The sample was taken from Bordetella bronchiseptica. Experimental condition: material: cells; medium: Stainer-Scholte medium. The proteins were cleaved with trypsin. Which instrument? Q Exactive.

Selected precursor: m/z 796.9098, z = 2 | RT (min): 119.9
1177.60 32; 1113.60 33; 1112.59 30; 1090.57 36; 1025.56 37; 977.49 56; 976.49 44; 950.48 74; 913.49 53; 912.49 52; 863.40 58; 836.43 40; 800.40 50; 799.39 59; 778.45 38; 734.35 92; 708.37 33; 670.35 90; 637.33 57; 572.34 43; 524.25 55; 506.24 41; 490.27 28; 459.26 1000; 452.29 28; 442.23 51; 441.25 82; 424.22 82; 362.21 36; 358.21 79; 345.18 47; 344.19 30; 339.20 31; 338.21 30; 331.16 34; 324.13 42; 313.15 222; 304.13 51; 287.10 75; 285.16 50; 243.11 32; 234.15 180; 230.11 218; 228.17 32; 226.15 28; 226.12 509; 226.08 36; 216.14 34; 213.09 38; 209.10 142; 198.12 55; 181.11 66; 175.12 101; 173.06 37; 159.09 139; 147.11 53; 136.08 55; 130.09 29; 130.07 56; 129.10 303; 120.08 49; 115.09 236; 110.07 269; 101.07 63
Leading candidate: HADTVLAQNWVKPN
Certainty: high
Modified residues: none | Chemical formula: C71H109N21O21 | Mass error: -3.5 ppm | Cleavages seen: 9 of 13 | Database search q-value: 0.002 | Organism: Bordetella bronchiseptica | Cleavage: one end was not made by the enzyme
Ions assigned: 230.11 -> y2, 358.21 -> y3, 209.10 -> b2, 324.13 -> b3, 524.25 -> b5, 637.33 -> b6, 708.37 -> b7, 836.43 -> b8, 950.48 -> b9, 213.09 -> y2-NH3, 506.24 -> b5-H2O, 181.11 -> a2, 101.07 -> Imm-Q, 110.07 -> Imm-H, 159.09 -> Imm-W